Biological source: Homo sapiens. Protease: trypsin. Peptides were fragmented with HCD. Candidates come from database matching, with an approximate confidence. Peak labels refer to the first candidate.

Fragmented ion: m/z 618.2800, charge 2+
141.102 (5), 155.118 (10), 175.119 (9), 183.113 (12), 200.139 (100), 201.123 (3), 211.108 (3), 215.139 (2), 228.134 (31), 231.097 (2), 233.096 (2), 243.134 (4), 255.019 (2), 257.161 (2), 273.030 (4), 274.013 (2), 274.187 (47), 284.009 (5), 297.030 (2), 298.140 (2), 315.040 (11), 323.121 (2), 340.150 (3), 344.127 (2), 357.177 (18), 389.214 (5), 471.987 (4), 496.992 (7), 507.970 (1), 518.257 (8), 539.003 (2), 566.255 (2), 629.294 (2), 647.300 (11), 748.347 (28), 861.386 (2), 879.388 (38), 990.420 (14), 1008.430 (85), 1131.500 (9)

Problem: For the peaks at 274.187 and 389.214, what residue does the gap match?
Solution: Observed 115.027, residue mass 115.027, matched to aspartate (D).

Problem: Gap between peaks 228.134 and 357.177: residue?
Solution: A residue mass of 129.043, that of glutamate (E), matches the observed gap of 129.043.

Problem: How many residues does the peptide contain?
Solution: It contains 10 residues.

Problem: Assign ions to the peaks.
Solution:
ion	m/z
y1 +R	175.12
y2 +V	274.19
y3 +D	389.21
y4 +E	518.26
y5 +Q(deam)	647.30
y6 +T	748.35
y7 +M	879.39
y8 +E	1008.43
b2 +NI	228.13
b3 +E	357.18
y2-NH3	257.16
y5-H2O	629.29
y8-H2O	990.42
b2-NH3	211.11
b3-NH3	340.15
a2	200.14
internal IE-CO	215.14
internal TQ(deam)	231.10
internal MT	233.10
internal IE	243.13

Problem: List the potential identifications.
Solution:
- NIEMTQ(deam)EDVR: 0.99

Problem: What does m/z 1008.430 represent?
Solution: At m/z 1008.430: y8, corresponding to the last 8 residues (EMTQEDVR), charge 1+.

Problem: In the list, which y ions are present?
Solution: y1, y2, y3, y4, y5, y6, y7 and y8.